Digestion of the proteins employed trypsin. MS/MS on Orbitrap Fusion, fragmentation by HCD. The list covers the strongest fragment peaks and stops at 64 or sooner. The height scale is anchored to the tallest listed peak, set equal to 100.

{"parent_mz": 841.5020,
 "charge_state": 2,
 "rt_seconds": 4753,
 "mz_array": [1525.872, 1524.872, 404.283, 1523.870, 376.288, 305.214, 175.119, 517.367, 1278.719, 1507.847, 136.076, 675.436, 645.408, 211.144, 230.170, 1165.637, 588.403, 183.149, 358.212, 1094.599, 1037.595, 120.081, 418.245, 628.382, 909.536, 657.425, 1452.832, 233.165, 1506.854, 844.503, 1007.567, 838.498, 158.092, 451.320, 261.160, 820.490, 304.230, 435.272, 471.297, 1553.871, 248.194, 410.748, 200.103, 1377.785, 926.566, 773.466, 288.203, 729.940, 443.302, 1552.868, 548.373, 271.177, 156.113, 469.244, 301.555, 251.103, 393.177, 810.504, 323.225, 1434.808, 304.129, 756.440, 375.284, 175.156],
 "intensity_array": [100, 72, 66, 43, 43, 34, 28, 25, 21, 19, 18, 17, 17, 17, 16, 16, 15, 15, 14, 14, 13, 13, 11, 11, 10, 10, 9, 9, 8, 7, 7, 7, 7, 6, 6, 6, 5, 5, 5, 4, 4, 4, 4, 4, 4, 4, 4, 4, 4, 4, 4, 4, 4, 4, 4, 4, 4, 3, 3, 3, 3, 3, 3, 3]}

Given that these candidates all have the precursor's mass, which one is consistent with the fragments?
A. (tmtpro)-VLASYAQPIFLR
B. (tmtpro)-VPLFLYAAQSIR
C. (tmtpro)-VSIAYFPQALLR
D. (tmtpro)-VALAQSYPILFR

A
Matches (b and y ions) = 17 for A, 4 for B, 8 for C and 8 for D.

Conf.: 99%
Peak assignments:
ion	m/z
y1	175.119
y2	288.203
y3	435.272
y5	645.408
y6	773.466
y7	844.503
y8	1007.567
y9	1094.599
y10	1165.637
y11	1278.719
b1	404.283
b2	517.367
b3	588.403
b4	675.436
b5	838.498
b6	909.536
b7	1037.595
y1-NH3	158.092
y2-NH3	271.177
y3-NH3	418.245
y5-NH3	628.382
y6-NH3	756.440
b4-H2O	657.425
b5-H2O	820.490
b10-NH3	1377.785
a1	376.288
a5	810.504
internal PI-CO	183.149
internal AQ	200.103
internal PI	211.144
internal IF-CO	233.165
internal SY	251.103
internal IF	261.160
internal PIF	358.212
internal ASYA	393.177
internal PIFL	471.297
immonium F	120.081
immonium Y	136.076
tag ion	305.214